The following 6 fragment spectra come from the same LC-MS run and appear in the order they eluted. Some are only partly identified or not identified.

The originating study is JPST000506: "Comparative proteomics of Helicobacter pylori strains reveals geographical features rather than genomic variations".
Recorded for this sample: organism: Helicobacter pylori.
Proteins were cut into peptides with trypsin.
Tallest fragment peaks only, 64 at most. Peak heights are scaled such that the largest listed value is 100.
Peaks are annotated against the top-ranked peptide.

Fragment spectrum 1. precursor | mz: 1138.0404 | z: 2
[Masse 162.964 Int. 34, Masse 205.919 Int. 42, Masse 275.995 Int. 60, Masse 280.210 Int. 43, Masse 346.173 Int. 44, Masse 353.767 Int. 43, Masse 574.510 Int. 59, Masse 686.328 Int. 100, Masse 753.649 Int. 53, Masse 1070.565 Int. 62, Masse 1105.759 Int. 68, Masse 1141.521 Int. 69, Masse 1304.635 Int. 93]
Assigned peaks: 686.328 (y6), 1070.565 (y10), 1304.635 (y12)
Candidate sequences:
1. TTSFFSNSVYASPSLPSPEEK (confidence 60%)

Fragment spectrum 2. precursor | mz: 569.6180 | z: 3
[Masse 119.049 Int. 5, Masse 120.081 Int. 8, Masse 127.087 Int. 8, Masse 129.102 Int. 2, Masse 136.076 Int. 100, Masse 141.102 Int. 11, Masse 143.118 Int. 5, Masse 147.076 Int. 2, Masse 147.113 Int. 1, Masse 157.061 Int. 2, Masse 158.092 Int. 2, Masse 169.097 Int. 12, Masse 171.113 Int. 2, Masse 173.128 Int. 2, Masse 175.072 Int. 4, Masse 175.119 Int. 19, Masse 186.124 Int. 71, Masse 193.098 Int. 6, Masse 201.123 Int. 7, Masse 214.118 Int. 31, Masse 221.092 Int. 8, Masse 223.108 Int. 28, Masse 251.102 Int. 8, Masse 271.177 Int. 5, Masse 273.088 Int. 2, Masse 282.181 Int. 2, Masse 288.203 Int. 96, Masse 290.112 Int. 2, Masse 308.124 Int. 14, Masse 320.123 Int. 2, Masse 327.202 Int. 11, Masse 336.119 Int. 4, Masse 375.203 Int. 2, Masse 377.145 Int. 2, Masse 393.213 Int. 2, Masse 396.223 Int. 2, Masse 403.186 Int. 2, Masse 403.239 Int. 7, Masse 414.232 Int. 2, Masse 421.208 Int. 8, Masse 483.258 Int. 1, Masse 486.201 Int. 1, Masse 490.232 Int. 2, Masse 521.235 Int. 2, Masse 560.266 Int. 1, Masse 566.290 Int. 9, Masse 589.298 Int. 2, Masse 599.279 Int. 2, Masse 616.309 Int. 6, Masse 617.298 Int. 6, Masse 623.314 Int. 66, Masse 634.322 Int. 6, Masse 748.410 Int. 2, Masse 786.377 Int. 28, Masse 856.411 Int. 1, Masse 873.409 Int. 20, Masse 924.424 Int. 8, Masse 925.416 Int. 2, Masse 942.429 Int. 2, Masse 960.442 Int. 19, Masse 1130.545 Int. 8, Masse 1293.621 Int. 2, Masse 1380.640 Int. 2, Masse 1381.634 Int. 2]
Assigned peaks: 136.076 (immonium Y), 143.118 (internal-GL-CO), 147.076 (internal-SS-CO), 157.061 (internal-SS-H2O), 158.092 (y1-NH3), 171.113 (internal-GL), 173.128 (internal-IS-CO), 175.072 (internal-SS), 175.119 (y1), 186.124 (a2), 193.098 (internal-YG-CO), 201.123 (internal-IS), 214.118 (b2), 221.092 (internal-YG), 223.108 (internal-SY-CO), 251.102 (internal-SY), 271.177 (y2-NH3), 288.203 (y2), 290.112 (internal-SYG-H2O), 308.124 (internal-SYG), 327.202 (b3), 336.119 (internal-GYD), 396.223 (b4-H2O), 414.232 (b4), 421.208 (internal-ISYG), 560.266 (b5-NH3), 566.290 (y4), 616.309 (b6-H2O), 617.298 (b6-NH3), 623.314 (y5), 634.322 (b6), 786.377 (y6), 873.409 (y7), 942.429 (y8-H2O), 960.442 (y8), 1130.545 (y10), 1293.621 (y11), 1380.640 (y12), 1381.634 (y12 M+1)
Candidate sequences:
1. NVISYGLSSYGYDIR (confidence 99%)
Backbone bonds with an ion: 12 of 14 | Residues whose order the peaks leave open: N1-V2, Y12-D13

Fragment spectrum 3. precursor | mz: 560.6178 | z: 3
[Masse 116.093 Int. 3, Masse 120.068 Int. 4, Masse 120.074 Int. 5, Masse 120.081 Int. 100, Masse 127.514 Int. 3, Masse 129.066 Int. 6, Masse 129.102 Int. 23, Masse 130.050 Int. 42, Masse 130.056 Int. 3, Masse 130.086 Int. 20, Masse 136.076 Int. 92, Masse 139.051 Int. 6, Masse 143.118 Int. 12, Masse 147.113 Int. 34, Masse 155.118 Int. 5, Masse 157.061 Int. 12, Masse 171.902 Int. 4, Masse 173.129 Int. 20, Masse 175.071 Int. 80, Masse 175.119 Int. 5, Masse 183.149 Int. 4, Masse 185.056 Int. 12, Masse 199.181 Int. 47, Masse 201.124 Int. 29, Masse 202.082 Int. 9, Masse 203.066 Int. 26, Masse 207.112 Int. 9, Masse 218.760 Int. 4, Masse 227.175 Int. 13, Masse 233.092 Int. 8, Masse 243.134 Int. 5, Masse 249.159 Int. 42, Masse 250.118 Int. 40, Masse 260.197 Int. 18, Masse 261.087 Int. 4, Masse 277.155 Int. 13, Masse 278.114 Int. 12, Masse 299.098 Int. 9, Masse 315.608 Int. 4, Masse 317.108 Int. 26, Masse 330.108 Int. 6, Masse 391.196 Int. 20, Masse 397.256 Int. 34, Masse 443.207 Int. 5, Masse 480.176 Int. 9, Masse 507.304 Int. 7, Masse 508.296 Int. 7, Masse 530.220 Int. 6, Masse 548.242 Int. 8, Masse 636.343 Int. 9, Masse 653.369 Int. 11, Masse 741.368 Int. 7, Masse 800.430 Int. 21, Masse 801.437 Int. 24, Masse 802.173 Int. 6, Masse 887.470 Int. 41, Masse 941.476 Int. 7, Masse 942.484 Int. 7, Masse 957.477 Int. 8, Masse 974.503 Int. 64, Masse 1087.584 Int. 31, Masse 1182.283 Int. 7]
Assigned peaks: 120.081 (immonium F), 129.102 (y1-H2O), 130.086 (y1-NH3), 136.076 (immonium Y), 147.113 (y1), 173.129 (internal-LS-CO), 175.071 (a2), 185.056 (b2-H2O), 199.181 (internal-LL-CO), 201.124 (internal-LS), 202.082 (internal-SN), 203.066 (b2), 227.175 (internal-LL), 249.159 (internal-YL-CO), 250.118 (internal-NY-CO), 260.197 (y2), 277.155 (internal-YL), 278.114 (internal-NY), 299.098 (b3-H2O), 317.108 (b3), 391.196 (internal-NYL), 397.256 (y3), 480.176 (b4), 507.304 (y4-H2O), 508.296 (y4-NH3), 636.343 (y5-NH3), 653.369 (y5), 800.430 (y6), 887.470 (y7), 957.477 (y8-NH3), 974.503 (y8), 1087.584 (y9)
Candidate sequences:
1. DSNYLLSSFQQHLK (confidence 99%)
Backbone bonds with an ion: 11 of 13 | Residues whose order the peaks leave open: D1-S2

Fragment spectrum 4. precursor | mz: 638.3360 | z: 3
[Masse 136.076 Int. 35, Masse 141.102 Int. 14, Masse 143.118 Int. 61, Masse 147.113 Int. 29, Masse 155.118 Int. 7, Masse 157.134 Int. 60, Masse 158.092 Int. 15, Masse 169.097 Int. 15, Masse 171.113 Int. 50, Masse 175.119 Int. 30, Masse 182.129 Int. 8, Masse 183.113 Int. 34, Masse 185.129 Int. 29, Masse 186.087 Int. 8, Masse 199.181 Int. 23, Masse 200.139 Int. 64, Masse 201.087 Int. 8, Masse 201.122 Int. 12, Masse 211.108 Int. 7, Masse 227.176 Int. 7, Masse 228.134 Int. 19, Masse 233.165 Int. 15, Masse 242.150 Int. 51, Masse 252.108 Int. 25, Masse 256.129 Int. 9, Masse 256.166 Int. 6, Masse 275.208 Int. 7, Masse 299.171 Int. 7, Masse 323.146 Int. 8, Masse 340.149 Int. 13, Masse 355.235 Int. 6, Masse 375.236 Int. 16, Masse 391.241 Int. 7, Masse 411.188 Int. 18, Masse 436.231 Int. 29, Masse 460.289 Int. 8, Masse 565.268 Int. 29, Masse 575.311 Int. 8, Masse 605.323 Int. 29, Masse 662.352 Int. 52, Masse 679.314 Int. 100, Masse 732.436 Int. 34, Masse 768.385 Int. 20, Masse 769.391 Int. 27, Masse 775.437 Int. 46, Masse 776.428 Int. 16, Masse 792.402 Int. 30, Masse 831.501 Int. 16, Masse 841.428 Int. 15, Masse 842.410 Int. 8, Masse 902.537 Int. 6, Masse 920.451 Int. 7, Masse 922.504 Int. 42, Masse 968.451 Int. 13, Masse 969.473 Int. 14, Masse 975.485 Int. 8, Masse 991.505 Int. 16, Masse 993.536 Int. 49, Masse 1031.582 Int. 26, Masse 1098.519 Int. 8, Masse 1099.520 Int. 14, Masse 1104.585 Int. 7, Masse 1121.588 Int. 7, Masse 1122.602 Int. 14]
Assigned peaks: 147.113 (y1), 252.108 (b2), 275.208 (y2), 299.171 (internal-NAL), 323.146 (b3), 436.231 (b4), 460.289 (y4), 565.268 (b5), 575.311 (y5), 662.352 (y6), 679.314 (b6), 775.437 (y7), 776.428 (y7 M+1), 792.402 (b7), 920.451 (b8), 922.504 (y8), 991.505 (b9), 993.536 (y9), 1104.585 (y10-NH3), 1121.588 (y10)
Candidate sequences:
1. HNALENLQAFISDNAKK (confidence 99%)
Backbone bonds with an ion: 14 of 16 | Residues whose order the peaks leave open: H1-N2, N14-A15

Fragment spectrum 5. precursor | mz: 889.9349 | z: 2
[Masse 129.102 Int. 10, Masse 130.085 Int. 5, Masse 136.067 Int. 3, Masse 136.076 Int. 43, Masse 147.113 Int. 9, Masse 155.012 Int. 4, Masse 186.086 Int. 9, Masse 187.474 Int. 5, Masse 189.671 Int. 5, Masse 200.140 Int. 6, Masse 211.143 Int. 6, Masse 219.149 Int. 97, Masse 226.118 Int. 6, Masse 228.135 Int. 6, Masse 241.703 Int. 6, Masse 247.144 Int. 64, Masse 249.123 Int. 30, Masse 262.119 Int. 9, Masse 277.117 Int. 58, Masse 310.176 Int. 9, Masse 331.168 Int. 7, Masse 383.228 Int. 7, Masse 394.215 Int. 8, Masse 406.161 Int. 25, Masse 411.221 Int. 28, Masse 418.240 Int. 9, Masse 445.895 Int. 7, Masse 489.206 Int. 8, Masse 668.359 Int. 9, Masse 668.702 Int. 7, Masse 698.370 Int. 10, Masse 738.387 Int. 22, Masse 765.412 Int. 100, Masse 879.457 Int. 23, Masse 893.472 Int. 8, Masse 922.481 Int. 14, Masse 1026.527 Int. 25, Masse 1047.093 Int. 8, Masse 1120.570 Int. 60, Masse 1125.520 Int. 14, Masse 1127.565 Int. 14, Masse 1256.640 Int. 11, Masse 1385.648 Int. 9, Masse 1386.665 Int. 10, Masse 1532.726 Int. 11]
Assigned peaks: 129.102 (y1-H2O), 130.085 (y1-NH3), 136.076 (immonium Y), 147.113 (y1), 219.149 (a2), 247.144 (b2), 249.123 (internal-TF), 262.119 (internal-FN), 277.117 (internal-FE), 310.176 (y2), 394.215 (b3), 406.161 (internal-FEE), 411.221 (y3), 668.359 (y6), 765.412 (y7), 879.457 (y8), 1026.527 (y9), 1127.565 (y10), 1385.648 (y12), 1386.665 (y12 M+1), 1532.726 (y13)
Candidate sequences:
1. FVFEETFNPGSITYK (confidence 99%)
Backbone bonds with an ion: 10 of 14 | Residues whose order the peaks leave open: F1-V2, G10-I12

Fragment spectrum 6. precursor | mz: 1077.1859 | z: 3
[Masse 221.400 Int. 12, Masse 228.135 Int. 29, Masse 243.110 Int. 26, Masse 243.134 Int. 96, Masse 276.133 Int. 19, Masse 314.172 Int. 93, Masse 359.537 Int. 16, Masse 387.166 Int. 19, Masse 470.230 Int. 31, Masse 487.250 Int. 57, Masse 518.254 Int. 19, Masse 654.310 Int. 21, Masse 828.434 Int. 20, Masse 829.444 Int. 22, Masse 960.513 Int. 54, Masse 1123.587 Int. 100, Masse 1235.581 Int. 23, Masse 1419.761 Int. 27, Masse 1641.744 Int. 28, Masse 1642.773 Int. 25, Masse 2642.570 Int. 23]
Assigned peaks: 243.134 (b2), 276.133 (internal-AFG), 314.172 (b3), 470.230 (y4-H2O), 518.254 (b5), 1235.581 (y21++), 1642.773 (y14)
Candidate sequences:
1. LEAFGLEPYLGFLHPHLTSDFENNPDEK (confidence 60%)